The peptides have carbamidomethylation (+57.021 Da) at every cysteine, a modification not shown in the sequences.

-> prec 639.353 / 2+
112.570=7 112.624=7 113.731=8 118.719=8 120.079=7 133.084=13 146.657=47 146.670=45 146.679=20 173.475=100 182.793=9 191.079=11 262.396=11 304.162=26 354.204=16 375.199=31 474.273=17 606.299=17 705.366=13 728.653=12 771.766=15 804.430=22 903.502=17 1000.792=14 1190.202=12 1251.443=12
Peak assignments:
606.30 → y5
705.37 → y6 +V
804.43 → y7 +V
903.50 → y8 +V
191.08 → b1 +(+43.01)-F
304.16 → b2 +L
375.20 → b3 +A
474.27 → b4 +V
120.08 → immonium F
Assignment: (+43.01)-FLAVVVSALCR
Est. probability: 90%
Other candidates: -
Mods: carbamylation on the N-terminus
Calculated mass: 1276.6962 Da
Matched intensity: 31%
Bond coverage: 6 of 10
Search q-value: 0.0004
Precursor neutral mass: 1276.691 Da
Residues the ladder does not order: S7-R11

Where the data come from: The specimen is from Labeo rohita. Sample conditions: material: intestine tissue; treatment: vehicle (PBS injection); time: 48 hours post infection. Digestion of the proteins employed trypsin. MS/MS on Orbitrap Fusion, fragmentation by HCD.